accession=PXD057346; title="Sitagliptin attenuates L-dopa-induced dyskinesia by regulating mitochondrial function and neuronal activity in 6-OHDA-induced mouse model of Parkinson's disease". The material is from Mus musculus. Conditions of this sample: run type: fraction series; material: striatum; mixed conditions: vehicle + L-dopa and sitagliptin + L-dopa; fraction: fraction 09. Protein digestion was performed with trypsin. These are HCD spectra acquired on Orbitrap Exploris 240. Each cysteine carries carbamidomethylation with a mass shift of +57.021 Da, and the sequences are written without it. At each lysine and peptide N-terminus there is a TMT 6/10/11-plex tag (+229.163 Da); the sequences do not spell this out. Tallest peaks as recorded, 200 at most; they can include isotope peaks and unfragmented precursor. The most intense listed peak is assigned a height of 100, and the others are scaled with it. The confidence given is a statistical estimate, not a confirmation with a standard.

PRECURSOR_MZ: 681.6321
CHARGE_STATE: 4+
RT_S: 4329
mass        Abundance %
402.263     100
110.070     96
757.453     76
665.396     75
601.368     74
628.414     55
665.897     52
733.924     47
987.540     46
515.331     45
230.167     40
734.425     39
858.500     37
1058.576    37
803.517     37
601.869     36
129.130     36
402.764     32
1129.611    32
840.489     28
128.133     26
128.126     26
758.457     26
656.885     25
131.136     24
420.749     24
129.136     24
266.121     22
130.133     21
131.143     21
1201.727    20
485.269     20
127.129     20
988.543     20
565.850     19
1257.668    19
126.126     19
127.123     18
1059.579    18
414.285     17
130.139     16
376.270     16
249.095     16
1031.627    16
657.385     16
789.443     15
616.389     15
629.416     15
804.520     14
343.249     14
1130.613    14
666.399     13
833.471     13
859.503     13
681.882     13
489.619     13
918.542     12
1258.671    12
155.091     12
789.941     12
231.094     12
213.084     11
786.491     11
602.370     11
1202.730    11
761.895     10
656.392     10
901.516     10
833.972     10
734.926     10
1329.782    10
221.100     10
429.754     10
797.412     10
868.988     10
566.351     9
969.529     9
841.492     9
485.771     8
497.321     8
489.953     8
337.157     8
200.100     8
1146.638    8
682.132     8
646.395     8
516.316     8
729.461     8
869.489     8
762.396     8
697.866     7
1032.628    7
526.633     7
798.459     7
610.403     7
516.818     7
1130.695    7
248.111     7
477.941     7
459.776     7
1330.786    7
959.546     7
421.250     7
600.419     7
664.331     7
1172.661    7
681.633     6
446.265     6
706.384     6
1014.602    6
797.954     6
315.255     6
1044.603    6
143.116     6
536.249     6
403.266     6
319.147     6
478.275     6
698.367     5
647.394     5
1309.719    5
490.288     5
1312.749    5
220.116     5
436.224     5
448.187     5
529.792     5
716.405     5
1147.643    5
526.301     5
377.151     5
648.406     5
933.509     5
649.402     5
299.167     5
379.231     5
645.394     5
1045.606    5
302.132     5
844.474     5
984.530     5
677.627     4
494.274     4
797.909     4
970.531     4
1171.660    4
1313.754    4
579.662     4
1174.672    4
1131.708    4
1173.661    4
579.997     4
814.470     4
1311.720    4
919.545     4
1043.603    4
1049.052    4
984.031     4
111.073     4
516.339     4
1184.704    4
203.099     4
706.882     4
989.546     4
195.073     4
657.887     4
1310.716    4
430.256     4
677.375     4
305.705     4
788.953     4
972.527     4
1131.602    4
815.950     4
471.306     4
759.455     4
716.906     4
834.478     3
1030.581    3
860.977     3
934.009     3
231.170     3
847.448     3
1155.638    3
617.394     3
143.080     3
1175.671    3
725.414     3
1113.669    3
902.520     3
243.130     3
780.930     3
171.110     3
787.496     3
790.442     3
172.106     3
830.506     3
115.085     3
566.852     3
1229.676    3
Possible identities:
- LATLETEAAQHQAVIDGLTRK (prob. 0.99)
Mods: only the fixed ones; Mass error: -14.3 ppm; Matched intensity: 86%; Bond coverage: 17 of 20; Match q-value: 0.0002; Protein's organism: Mus musculus; Order not fixed by the main ion series: G17-R20
Fragment annotation: immonium H 110.070 | immonium H isotope 111.073 | AA-CO internal 115.085 | reporter ion 126.126 | reporter ion 127.123 | reporter ion 127.129 | reporter ion 128.126 | reporter ion 128.133 | reporter ion 129.130 | reporter ion 129.136 | reporter ion 130.133 | reporter ion 130.139 | reporter ion 131.136 | reporter ion 131.143 | AA internal 143.080 | AV-CO internal 143.116 | AV internal 171.110 | AQ-CO internal 172.106 | AQ internal 200.100 | ET-CO internal 203.099 | ET-H2O internal 213.084 | tag ion 230.167 | ET internal 231.094 | tag ion isotope 231.170 | LE internal 243.130 | QH internal 266.121 | QAV internal 299.167 | TEA internal 302.132 | a1 315.255 | AQH internal 337.157 | b1 343.249 | y1 376.270 | y5^2+ 402.263 | y5^2+ isotope 402.764 | y5^2+ 2nd isotope 403.266 | b2 414.285 | HQAV internal 436.224 | y6^2+ 459.776 | y11^3+ 489.619 | y11^3+ isotope 489.953 | y11^3+ 2nd isotope 490.288 | b3-H2O 497.321 | b3 515.331 | y7^2+ 516.316 | b3 isotope 516.339 | y7^2+ isotope 516.818 | y8^2+ 565.850 | y8^2+ isotope 566.351 | y8^2+ 2nd isotope 566.852 | y14^3+ 579.662 | y14^3+ isotope 579.997 | a4 600.419 | y9^2+ 601.368 | y9^2+ isotope 601.869 | y9^2+ 2nd isotope 602.370 | b4-H2O 610.403 | y3-NH3 616.389 | y3-NH3 isotope 617.394 | b4 628.414 | b4 isotope 629.416 | y10-H2O^2+ 656.392 | y10-NH3^2+ 656.885 | y10-NH3^2+ isotope 657.385 | y10-NH3^2+ 2nd isotope 657.887 | y10^2+ 665.396 | y10^2+ isotope 665.897 | y10^2+ 2nd isotope 666.399 | parent-NH3^4+ 677.375 | parent-NH3^4+ isotope 677.627 | parent^4+ 681.633 | parent^4+ isotope 681.882 | parent^4+ 2nd isotope 682.132 | b11^2+ 697.866 | b11^2+ isotope 698.367 | y11-NH3^2+ 725.414 | a5 729.461 | y11^2+ 733.924 | y11^2+ isotope 734.425 | y11^2+ 2nd isotope 734.926 | b5 757.453 | b5 isotope 758.457 | b5 2nd isotope 759.455 | b12^2+ 761.895 | b12^2+ isotope 762.396 | y5-NH3 786.491 | y5-NH3 isotope 787.496 | y12-H2O^2+ 788.953 | y12-NH3^2+ 789.443 | y12-NH3^2+ isotope 789.941 | y12-NH3^2+ 2nd isotope 790.442 | b13^2+ 797.412 | b13^2+ isotope 797.909 | y12^2+ 797.954 | y12^2+ isotope 798.459 | y5 803.517 | y5 isotope 804.520 | a6 830.506 | y13^2+ 833.471 | y13^2+ isotope 833.972 | y13^2+ 2nd isotope 834.478 | b6-H2O 840.489 | b6-H2O isotope 841.492 | b6 858.500 | b6 isotope 859.503 | y14^2+ 868.988 | y14^2+ isotope 869.489 | y6-NH3 901.516 | y6-NH3 isotope 902.520 | y6 918.542 | y6 isotope 919.545 | y15^2+ 933.509 | y15^2+ isotope 934.009 | a7 959.546 | b7-H2O 969.529 | b7-H2O isotope 970.531 | y16^2+ 984.031 | y16^2+ isotope 984.530 | b7 987.540 | b7 isotope 988.543 | b7 2nd isotope 989.546 | y7-NH3 1014.602 | a8 1030.581 | y7 1031.627 | y7 isotope 1032.628 | b8 1058.576 | b8 isotope 1059.579 | y8-NH3 1113.669 | b9 1129.611 | b9 isotope 1130.613 | y8 1130.695 | y8 isotope 1131.708 | y9-NH3 1184.704 | y9 1201.727 | y9 isotope 1202.730 | a10 1229.676 | b10 1257.668 | b10 isotope 1258.671 | y10-NH3 1312.749 | y10-NH3 isotope 1313.754 | y10 1329.782 | y10 isotope 1330.786